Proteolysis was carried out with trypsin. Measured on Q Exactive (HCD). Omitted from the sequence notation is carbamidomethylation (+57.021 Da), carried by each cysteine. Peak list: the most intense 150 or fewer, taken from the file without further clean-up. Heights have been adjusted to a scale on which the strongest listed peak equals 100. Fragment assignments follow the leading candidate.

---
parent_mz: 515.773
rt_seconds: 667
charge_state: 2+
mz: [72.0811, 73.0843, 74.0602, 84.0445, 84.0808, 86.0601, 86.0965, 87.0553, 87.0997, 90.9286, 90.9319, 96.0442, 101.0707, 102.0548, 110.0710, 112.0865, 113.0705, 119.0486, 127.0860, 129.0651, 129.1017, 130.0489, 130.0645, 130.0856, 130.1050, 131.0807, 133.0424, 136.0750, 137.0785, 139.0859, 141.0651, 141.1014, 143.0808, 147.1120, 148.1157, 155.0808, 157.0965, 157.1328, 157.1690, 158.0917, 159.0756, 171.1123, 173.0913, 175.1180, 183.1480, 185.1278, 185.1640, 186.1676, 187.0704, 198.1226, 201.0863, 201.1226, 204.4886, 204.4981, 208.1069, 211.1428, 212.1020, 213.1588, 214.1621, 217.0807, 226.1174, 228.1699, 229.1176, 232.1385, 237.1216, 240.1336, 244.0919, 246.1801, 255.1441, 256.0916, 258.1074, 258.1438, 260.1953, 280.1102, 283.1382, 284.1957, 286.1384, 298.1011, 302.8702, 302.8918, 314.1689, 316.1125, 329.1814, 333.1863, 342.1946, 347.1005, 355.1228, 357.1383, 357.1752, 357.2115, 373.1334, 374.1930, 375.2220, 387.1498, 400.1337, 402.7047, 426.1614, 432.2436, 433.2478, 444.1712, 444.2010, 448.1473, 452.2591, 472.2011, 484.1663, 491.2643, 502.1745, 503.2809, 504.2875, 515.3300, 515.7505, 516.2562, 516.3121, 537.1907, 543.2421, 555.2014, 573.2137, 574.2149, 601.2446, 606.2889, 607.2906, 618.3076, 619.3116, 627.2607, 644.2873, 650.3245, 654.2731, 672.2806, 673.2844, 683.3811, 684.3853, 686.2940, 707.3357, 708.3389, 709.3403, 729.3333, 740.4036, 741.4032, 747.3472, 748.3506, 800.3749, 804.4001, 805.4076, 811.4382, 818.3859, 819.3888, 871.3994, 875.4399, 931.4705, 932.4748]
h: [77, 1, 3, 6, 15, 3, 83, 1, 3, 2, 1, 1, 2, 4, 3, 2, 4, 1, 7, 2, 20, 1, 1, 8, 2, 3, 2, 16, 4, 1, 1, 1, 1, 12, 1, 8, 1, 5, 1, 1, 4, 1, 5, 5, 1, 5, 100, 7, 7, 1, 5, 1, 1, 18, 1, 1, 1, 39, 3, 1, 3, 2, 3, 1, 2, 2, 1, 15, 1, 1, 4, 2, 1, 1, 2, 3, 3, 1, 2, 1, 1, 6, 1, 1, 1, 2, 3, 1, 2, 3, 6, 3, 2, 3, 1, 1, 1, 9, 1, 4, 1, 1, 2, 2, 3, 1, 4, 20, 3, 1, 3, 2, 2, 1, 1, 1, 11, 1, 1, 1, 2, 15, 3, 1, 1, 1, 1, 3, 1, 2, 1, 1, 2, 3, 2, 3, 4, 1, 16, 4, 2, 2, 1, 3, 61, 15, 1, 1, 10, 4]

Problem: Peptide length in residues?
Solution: Length: 10 residues.

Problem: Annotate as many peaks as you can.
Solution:
ion	m/z
y_1	147.1120
y_2	246.1801
y_3	375.2220
y_4	432.2436
y_5	503.2809
y_6	618.3076
y_7	747.3472
y_8	818.3859
y_9	931.4705
b_2	213.1588
b_3	284.1957
y_1-H2O	129.1017
y_1-NH3	130.0856
y_2-H2O	228.1699
y_3-H2O	357.2115
y_7-H2O	729.3333
y_8-H2O	800.3749
a_2	185.1640
int(AG-CO)	101.0707
int(AG)	129.0651
int(LA-CO)	157.1328
int(DA-CO)	159.0756
int(AE-CO)	173.0913
int(LA)	185.1278
int(DA)	187.0704
int(AE)	201.0863
int(EV-CO)	201.1226
int(EV)	229.1176
int(DAG)	244.0919
int(AGE)	258.1074
int(GEV)	286.1384
int(AED-H2O)	298.1011
int(LAE)	314.1689
int(AED)	316.1125
int(AGEV)	357.1752
int(EDAG)	373.1334
int(AEDA)	387.1498
immonium V	72.0811
immonium E-H2O	84.0445
immonium K-NH3	84.0808
immonium L/I	86.0965
immonium E	102.0548
immonium V isotope	73.0843
immonium L/I isotope	87.0997
y_1 isotope	148.1157
a_2 isotope	186.1676
b_2 isotope	214.1621
y_4 isotope	433.2478
y_5 isotope	504.2875
y_6 isotope	619.3116
y_7 isotope	748.3506
y_8 isotope	819.3888
y_9 isotope	932.4748

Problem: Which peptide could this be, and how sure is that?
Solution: VLAEDAGEVK (almost certain, 99%)

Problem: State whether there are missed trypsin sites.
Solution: No site was missed.

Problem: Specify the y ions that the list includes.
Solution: y1, y2, y3, y4, y5, y6, y7, y8 and y9.